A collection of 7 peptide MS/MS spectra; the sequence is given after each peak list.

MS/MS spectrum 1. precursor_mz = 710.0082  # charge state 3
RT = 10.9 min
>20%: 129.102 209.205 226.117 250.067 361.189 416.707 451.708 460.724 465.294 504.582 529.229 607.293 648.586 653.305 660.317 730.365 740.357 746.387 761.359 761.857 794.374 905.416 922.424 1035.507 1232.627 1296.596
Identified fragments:
m/z 129.10: y1-H2O
m/z 226.12: int(PQ)
m/z 416.71: b8 2+
m/z 451.71: b9-NH3 2+
m/z 607.29: b6
m/z 653.31: y18 3+
m/z 730.37: y7-CH4SO
m/z 761.36: y14 2+
m/z 761.86: y14 2+ isotope
m/z 794.37: y7
m/z 905.42: y8-NH3
m/z 922.42: y8
m/z 1035.51: y9
m/z 1296.60: y12
Suggested sequence: VAHQGNPQSSSLQADM[Oxidation]DAKK [fairly confident, 90%]
Formula: C86H142N28O33S
Mass error: +0.6 ppm
Bonds covered: 6 of 19
Precursor neutral mass: 2127.003 Da
Stretches of unproven order: V1-A2, H3-N6, P7-Q8, A14-K20

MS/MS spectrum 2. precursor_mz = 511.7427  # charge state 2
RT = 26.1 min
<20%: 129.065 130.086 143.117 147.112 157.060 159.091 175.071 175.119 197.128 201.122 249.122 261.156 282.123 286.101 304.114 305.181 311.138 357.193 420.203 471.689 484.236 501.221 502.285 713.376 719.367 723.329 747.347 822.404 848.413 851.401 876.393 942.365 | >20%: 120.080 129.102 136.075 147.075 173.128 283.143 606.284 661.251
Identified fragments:
m/z 129.10: y1-H2O
m/z 130.09: y1-NH3
m/z 147.08: a2
m/z 147.11: y1
m/z 157.06: b2-H2O
m/z 159.09: imm W
m/z 175.07: b2
m/z 201.12: y2-NH3
m/z 286.10: b3-H2O
m/z 304.11: b3
m/z 305.18: y3
m/z 420.20: y4
m/z 606.28: y5
m/z 719.37: y6
m/z 848.41: y7
Suggested sequence: SSEIWDSAK [confident, 99%]
Formula: C44H67N11O17
Mass error: -0.8 ppm
Bonds covered: 6 of 8
Precursor neutral mass: 1021.471 Da
Stretches of unproven order: S7-A8

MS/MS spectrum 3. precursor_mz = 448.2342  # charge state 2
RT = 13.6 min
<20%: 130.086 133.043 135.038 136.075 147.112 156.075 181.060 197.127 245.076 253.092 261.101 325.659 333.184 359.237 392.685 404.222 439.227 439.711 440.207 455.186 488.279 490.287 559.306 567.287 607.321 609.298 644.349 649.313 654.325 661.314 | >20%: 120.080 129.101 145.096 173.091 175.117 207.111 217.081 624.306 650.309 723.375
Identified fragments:
m/z 136.08: imm Y
m/z 145.10: a2
m/z 173.09: b2
m/z 175.12: y1
m/z 333.18: y3
m/z 404.22: y4
m/z 439.23: precursor-H2O 2+
m/z 567.29: y5
m/z 624.31: y6
m/z 723.38: y7
Suggested sequence: TAVGYAGTR [confident, 99%]
Formula: C38H62N12O13
Mass error: -2.3 ppm
Bonds covered: 6 of 8
Precursor neutral mass: 894.454 Da
Stretches of unproven order: T1-A2, G7-T8

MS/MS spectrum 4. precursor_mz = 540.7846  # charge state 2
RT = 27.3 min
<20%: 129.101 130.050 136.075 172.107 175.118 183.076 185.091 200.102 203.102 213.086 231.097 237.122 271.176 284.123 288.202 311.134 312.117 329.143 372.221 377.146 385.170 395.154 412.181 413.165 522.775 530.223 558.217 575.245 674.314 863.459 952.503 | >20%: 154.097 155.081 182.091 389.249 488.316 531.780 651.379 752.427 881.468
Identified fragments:
m/z 136.08: imm Y
m/z 172.11: a2
m/z 175.12: y1
m/z 182.09: b2-H2O
m/z 183.08: b2-NH3
m/z 200.10: b2
m/z 203.10: int(ET-CO)
m/z 213.09: int(ET-H2O)
m/z 231.10: int(ET)
m/z 271.18: y2-NH3
m/z 288.20: y2
m/z 311.13: b3-H2O
m/z 312.12: b3-NH3
m/z 329.14: b3
m/z 372.22: y3-NH3
m/z 389.25: y3
m/z 412.18: b4-H2O
m/z 413.17: b4-NH3
m/z 488.32: y4
m/z 531.78: precursor-H2O 2+
m/z 575.25: b5-H2O
m/z 651.38: y5
m/z 674.31: b6-H2O
m/z 752.43: y6
m/z 863.46: y7-H2O
m/z 881.47: y7
m/z 952.50: y8
Suggested sequence: QAETYVTLR [fairly confident, 90%]
Formula: C47H77N13O16
Mass error: -6.0 ppm
Bonds covered: 8 of 8
Precursor neutral mass: 1079.555 Da
Stretches of unproven order: none

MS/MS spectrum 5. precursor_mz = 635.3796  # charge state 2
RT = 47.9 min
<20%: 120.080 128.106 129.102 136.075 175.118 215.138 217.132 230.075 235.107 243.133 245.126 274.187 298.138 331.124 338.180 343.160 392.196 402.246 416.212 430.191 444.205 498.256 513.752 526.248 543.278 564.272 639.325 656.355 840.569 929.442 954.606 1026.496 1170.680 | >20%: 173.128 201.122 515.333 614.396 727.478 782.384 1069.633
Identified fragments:
m/z 173.13: a2
m/z 175.12: y1
m/z 201.12: b2
m/z 230.08: int(DN)
m/z 274.19: y2
m/z 298.14: b3-H2O
m/z 331.12: int(TDN)
m/z 343.16: int(DNL)
m/z 402.25: y3
m/z 430.19: b4
m/z 444.21: int(TDNL)
m/z 515.33: y4
m/z 526.25: b5-NH3
m/z 543.28: b5
m/z 614.40: y5
m/z 639.33: b6-NH3
m/z 656.36: b6
m/z 727.48: y6
m/z 840.57: y7
m/z 954.61: y8
m/z 1069.63: y9
m/z 1170.68: y10
Suggested sequence: VTDNLLVLQVR [confident, 99%]
Formula: C56H100N16O17
Mass error: -0.5 ppm
Bonds covered: 10 of 10
Precursor neutral mass: 1268.745 Da
Stretches of unproven order: none

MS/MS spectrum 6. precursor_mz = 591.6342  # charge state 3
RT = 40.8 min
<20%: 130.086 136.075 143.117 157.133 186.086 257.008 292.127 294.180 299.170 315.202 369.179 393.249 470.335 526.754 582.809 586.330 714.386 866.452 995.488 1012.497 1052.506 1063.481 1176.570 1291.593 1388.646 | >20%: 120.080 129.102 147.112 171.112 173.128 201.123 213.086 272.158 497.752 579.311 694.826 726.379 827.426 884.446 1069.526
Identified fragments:
m/z 129.10: y1-H2O
m/z 130.09: y1-NH3
m/z 143.12: int(VA-CO)
m/z 147.11: y1
m/z 171.11: int(VA)
m/z 173.13: a2
m/z 201.12: b2
m/z 213.09: int(PD)
m/z 272.16: b3
m/z 315.20: y3-NH3
m/z 579.31: b6-H2O
m/z 694.83: y13 2+
m/z 1063.48: y10
m/z 1176.57: y11
m/z 1291.59: y12
m/z 1388.65: y13
Suggested sequence: TVALPDIDDDLDASGKK [fairly confident, 90%]
Formula: C75H125N19O30
Mass error: -1.8 ppm
Bonds covered: 7 of 16
Precursor neutral mass: 1771.881 Da
Stretches of unproven order: T1-V2, D8-K16

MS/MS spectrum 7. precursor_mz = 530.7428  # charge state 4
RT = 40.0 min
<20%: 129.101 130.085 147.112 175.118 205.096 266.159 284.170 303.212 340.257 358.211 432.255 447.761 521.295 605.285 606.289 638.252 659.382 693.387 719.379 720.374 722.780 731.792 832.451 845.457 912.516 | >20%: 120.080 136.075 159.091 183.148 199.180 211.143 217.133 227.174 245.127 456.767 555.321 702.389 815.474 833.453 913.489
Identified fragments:
m/z 120.08: imm F
m/z 159.09: imm W
m/z 175.12: y1
m/z 205.10: b2
m/z 303.21: y2
m/z 638.25: y10 2+
m/z 659.38: b6
m/z 722.78: y11-NH3 2+
m/z 845.46: b7
Suggested sequence: FGEVILWNESDC[Carbamidomethyl]DHDKR [fairly confident, 90%]
Formula: C91H134N26O31S
Mass error: -0.4 ppm
Bonds covered: 5 of 16
Precursor neutral mass: 2118.942 Da
Stretches of unproven order: F1-G2, E3-L6, N8-D15

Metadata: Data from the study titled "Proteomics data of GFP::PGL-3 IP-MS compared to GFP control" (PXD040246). The origin of the sample is Caenorhabditis elegans. Sample details: material: embryos; treatment: heat stress (26 °C); extract: GFP-Trap immunoprecipitation. Protease for the digest: trypsin. The spectra come from Orbitrap Exploris 480, and fragmentation was by HCD.